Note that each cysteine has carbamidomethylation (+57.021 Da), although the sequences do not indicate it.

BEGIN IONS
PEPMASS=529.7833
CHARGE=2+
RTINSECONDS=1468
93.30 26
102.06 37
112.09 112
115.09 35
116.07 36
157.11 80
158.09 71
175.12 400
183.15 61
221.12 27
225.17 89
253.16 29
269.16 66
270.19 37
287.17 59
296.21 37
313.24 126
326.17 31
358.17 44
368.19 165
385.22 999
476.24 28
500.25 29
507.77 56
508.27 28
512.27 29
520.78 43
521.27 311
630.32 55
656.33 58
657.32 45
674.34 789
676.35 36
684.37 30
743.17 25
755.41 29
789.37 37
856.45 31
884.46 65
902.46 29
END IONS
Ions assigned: 175.12 is y1+ +R | 476.24 is y4+ +TAE | 674.34 is y6+ +PT | 789.37 is y7+ +D | 902.46 is y8+ +I | 270.19 is b2+ +RI | 385.22 is b3+ +D | 684.37 is b6+ +PTT | 755.41 is b7+ +A | 884.46 is b8+ +E | 157.11 is y1-H2O+ | 158.09 is y1-NH3+ | 358.17 is y3-NH3+ | 656.33 is y6-H2O+ | 657.32 is y6-NH3+ | 253.16 is b2-NH3+ | 368.19 is b3-NH3+ | 856.45 is a8+ | 520.78 is parent-H2O++ | 521.27 is parent-NH3++ | 326.17 is int(IDP) | 102.06 is imm. E | 112.09 is imm. R-NH3
Putative peptide: RIDPTTAER
How sure: 0.99
Chemical formula: C43H75N15O16; Intensity explained: 81%; Bonds covered: 7 of 8; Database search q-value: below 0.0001; Precursor neutral mass: 1057.552 Da; Order taken from the database: P4-T5

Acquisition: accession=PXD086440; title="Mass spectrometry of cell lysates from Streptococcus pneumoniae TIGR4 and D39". The study covers Streptococcus pneumoniae TIGR4 and Streptococcus pneumoniae D39. Proteolysis: trypsin. Spectrometer: Q Exactive HF.